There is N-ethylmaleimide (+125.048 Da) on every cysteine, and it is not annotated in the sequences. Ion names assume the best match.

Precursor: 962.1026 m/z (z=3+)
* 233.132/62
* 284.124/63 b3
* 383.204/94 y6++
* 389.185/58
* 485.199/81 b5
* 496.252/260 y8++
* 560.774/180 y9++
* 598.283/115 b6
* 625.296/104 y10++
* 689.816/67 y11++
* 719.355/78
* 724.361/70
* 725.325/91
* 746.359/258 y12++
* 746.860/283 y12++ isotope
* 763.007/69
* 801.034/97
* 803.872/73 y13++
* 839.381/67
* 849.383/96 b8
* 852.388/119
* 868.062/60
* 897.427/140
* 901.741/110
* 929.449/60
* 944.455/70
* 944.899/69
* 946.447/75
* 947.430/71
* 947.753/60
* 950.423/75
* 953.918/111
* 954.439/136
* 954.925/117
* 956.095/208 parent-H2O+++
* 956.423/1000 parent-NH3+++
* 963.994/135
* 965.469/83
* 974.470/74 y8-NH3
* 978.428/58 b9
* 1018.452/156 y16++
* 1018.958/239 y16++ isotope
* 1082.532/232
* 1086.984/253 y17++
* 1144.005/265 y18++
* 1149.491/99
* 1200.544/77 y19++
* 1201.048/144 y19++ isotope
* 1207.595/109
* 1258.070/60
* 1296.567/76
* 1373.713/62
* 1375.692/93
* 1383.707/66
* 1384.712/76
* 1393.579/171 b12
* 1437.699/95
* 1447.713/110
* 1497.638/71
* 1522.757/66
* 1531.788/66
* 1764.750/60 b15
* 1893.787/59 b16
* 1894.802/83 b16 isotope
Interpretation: (pyro)-QATSNLNHENWDLEEEPEERGTFR
How sure: confident
Close rivals: -
Mods: cyclisation to pyroglutamate on the N-terminus | Elemental formula: C122H178N36O46 | From protein: Nuclear pore complex protein Nup50 (Nup50, Q7K0D8) | Measured neutral mass: 2883.286 Da | Residues the ladder does not order: Q1-T3, S4-N5, N10-W11, P17-E18, E19-R24

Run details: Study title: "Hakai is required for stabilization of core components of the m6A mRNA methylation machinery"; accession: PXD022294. Species of origin: Drosophila melanogaster. Sample conditions: strain: S2R+; material: cells; silac mix: Hakai knockdown (heavy) vs lacZ control knockdown (light), forward. The proteins had been digested by trypsin. The instrument was Q Exactive Plus, and the fragmentation method was HCD.